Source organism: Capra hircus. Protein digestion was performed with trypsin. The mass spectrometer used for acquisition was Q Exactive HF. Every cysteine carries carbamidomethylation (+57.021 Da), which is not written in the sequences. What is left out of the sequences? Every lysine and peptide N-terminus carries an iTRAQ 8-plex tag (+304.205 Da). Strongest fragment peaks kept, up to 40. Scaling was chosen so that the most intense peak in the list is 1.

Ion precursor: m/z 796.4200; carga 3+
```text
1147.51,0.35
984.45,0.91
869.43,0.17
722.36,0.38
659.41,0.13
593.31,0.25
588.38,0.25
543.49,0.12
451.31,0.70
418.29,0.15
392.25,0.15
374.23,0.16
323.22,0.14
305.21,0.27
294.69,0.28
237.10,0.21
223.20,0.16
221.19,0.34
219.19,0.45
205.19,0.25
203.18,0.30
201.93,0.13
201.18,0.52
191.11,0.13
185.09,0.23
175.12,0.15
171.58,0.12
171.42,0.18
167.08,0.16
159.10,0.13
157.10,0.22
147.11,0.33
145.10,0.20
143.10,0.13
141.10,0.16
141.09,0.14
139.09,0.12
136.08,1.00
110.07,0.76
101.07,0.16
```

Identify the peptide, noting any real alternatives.
#1 SSNEFDYPSVGQLAHK [confident]

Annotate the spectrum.
101.07: Imm-Q, 110.07: Imm-H, 136.08: Imm-Y, 157.10: internal VG, 167.08: internal PS-H2O, 185.09: internal PS, 294.69: y2++, 305.21: intact tag, 392.25: b1+, 451.31: y1+, 588.38: y2+, 593.31: b3+, 659.41: y3+, 722.36: b4+, 869.43: b5+, 984.45: b6+, 1147.51: b7+

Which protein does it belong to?
Integrin beta-2 (ITGB2, Q5VI41), residues 295 to 310 (other genes whose proteins hold it: 1).

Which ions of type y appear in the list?
y1, y2 and y3.